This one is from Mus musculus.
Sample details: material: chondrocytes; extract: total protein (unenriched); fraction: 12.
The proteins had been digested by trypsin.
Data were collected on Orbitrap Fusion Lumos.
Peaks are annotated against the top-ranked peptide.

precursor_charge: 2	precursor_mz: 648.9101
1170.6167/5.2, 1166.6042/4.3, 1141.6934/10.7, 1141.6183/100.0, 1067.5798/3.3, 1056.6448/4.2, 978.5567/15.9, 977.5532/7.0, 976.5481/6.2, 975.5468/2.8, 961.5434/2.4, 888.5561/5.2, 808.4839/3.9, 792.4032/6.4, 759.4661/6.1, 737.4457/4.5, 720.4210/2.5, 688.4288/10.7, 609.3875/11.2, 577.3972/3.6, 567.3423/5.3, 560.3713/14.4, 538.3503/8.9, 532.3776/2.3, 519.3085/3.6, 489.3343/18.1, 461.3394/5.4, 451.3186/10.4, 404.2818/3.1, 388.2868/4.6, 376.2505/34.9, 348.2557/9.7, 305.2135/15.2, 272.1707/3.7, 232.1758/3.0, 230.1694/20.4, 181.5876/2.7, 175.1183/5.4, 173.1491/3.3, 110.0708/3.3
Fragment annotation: 376.2505 [b1] | 489.3343 [b2] | 305.2135 [whole tag] | 560.3713 [b3] | 609.3875 [y3] | 688.4288 [b4] | 451.3186 [y1] | 348.2557 [a1] | 538.3503 [y2] | 759.4661 [b5] | 461.3394 [a2] | 737.4457 [y4] | 808.4839 [y5] | 720.4210 [y4-NH3] | 532.3776 [a3]
Putative peptide: (tmtpro)-AIAQASK(tmtpro) (confidence 0.99)
Error: -0.1 ppm
Cleavages seen: 6 of 6
Protein's organism: Mus musculus